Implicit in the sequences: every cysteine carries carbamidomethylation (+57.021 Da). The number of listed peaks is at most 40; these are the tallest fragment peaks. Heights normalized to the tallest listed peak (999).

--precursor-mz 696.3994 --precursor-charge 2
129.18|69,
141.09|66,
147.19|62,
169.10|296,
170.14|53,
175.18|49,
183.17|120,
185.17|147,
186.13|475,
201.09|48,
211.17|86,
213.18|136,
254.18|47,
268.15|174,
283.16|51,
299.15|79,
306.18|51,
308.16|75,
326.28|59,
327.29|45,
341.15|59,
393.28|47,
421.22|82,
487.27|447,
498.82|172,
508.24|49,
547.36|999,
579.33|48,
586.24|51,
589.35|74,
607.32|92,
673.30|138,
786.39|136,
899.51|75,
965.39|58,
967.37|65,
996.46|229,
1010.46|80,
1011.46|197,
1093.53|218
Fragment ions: [(129.18, "y1-H2O"), (147.19, "y1"), (169.10, "b2-NH3"), (186.13, "b2"), (299.15, "b3"), (487.27, "y5"), (498.82, "y10++"), (547.36, "y11++"), (586.24, "y6"), (589.35, "b6-NH3"), (673.30, "y7"), (786.39, "y8"), (899.51, "y9"), (996.46, "y10"), (1093.53, "y11")]
Candidate sequences:
1. ANLPPLLSVPGGEK	very strong, 99%
PTMs: none
Chemical formula: C63H106N16O19
Calculated mass: 1390.7820 Da
Share of listed intensity explained: 64%
Cleavages seen: 9 of 13
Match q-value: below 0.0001
Precursor neutral mass: 1390.784 Da
Order not fixed by the main ion series: A1-N2, P10-E13

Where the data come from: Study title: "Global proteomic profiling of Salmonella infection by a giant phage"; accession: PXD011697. Material from Salmonella phage SPN3US was analysed. Proteins were proteolysed with trypsin. Note that the instrument was Orbitrap Fusion Lumos. Expect fragment mass errors of up to 0.5 m/z.